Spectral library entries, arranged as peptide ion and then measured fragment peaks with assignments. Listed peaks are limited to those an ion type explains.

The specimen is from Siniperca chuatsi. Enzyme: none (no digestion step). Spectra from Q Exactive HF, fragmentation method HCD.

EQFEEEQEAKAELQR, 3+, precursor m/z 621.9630
<pre>
102.055	4274 <a1+>
120.081	10000 <immonium F>
175.119	2988 <y1+>
240.098	8154 <b2-H2O+>
241.080	3152 <b2-NH3+>
249.123	2168 <internal FE-CO>
258.109	3895 <b2+>
277.118	3536 <internal FE>
387.163	2060 <b3-H2O+>
406.161	1006 <internal FEE>
408.239	843 <y7++>
416.262	1920 <y3+>
527.786	1085 <y9-H2O++>
528.281	1965 <y4-NH3+>
536.790	1325 <y9++>
545.304	1832 <y4+>
592.306	1846 <y10-H2O++>
601.314	3345 <y10++>
616.342	5307 <y5+>
656.828	2038 <y11-H2O++>
657.322	1568 <y11-NH3++>
665.834	4718 <y11++>
721.351	2863 <y12-H2O++>
730.356	3986 <y12++>
744.435	2631 <y6+>
803.890	4815 <y13++>
815.474	3508 <y7+>
944.515	2006 <y8+>
1072.577	898 <y9+>
</pre>
Est. probability: 99%

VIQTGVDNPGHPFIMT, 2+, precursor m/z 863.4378
<pre>
101.071	5215 <immonium Q>
102.055	742 <y1-H2O+>
104.053	1686 <immonium M>
110.072	1808 <immonium H>
120.081	1102 <immonium F>
159.077	896 <internal TG>
184.109	624 <internal NP-CO>
185.165	10000 <a2+>
202.118	931 <internal QT-CO>
212.103	1553 <internal NP>
213.160	5171 <b2+>
217.136	756 <internal IM-CO>
230.114	2727 <internal QT>
240.135	632 <internal TGV-H2O>
242.150	2004 <internal IQ>
245.131	2330 <internal IM>
251.106	1992 <y2+>
258.145	979 <internal TGV>
292.140	1077 <internal PGH>
341.219	3079 <b3+>
358.212	2588 <internal PFI>
406.182	724 <internal NPGH>
442.269	709 <b4+>
481.278	667 <b5-H2O+>
489.254	1013 <internal PFIM>
499.290	598 <b5+>
536.265	787 <internal PGHPF>
608.312	2220 <y5+>
649.343	1398 <internal PGHPFI>
745.367	721 <y6+>
899.444	3530 <y8+>
1013.485	960 <y9+>
1128.517	1268 <y10+>
1284.602	1902 <y12+>
1385.657	1887 <y13+>
1496.697	731 <y14-NH3+>
</pre>
Est. probability: 99%

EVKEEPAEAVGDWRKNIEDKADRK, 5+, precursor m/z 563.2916
<pre>
102.055	6632 <a1+>
129.102	10000 <y1-H2O+>
141.102	1794 <internal PA-CO>
143.118	4304 <internal AV-CO>
169.097	2016 <internal PA>
171.113	2020 <internal AV>
173.092	2142 <internal AE-CO>
201.087	4637 <internal AE>
201.123	3654 <a2+>
211.108	1276 <b2-H2O+>
272.124	1821 <internal AEA>
298.139	2809 <internal EPA>
303.214	1968 <y2+>
309.191	1980 <y5++>
347.674	2900 <b6-H2O++>
357.217	1181 <b3+>
366.703	1727 <y6++>
369.176	2578 <internal PAEA>
468.244	2293 <b4-H2O+>
489.278	2858 <y4+>
520.287	8510 <y12+++>
577.636	9324 <y14+++>
597.287	9941 <b5-H2O+>
610.659	6956 <y15+++>
615.298	3512 <b5+>
617.378	2170 <y5+>
634.339	8980 <y16+++>
677.352	6520 <y17+++>
701.031	2059 <y18+++>
732.401	1749 <y6+>
765.377	3240 <b7-H2O+>
779.925	2983 <y12++>
783.389	1392 <b7+>
865.951	4529 <y14++>
894.426	1192 <b8-H2O+>
</pre>
Est. probability: 99%